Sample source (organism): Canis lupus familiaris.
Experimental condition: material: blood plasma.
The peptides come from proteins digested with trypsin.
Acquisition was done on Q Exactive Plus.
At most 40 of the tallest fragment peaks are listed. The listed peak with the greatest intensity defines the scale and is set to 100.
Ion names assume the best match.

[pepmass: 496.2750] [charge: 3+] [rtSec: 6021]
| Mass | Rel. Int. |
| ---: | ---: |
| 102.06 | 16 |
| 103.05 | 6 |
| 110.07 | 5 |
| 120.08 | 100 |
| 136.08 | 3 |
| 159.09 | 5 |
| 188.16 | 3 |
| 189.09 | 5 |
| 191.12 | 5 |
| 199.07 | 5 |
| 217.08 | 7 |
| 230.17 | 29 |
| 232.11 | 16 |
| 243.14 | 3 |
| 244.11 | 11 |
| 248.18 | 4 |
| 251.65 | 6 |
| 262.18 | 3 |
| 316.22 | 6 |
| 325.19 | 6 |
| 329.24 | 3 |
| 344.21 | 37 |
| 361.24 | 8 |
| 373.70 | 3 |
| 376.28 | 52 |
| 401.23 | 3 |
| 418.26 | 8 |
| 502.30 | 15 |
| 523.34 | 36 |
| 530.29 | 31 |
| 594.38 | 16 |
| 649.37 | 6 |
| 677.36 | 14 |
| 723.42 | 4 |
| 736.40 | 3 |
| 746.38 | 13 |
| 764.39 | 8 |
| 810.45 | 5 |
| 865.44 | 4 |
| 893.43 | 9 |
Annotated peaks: [(120.08, "F immonium"), (376.28, "y1"), (344.21, "b1"), (523.34, "y2"), (530.29, "b2"), (230.17, "whole tag"), (102.06, "E immonium"), (594.38, "y3"), (502.30, "a2"), (677.36, "b3"), (746.38, "b4-H2O"), (893.43, "b5"), (764.39, "b4"), (217.08, "int(SE)"), (316.22, "a1"), (649.37, "a3"), (159.09, "W immonium"), (199.07, "int(SE-H2O)"), (810.45, "y5"), (189.09, "int(SE-CO)"), (723.42, "y4"), (865.44, "a5"), (262.18, "y2++"), (736.40, "a4")]
Candidates:
1. (+229.16)-NWFSEAFK(+229.16) | high
Matched intensity: 82%; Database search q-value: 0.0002; Observed mass: 1485.803 Da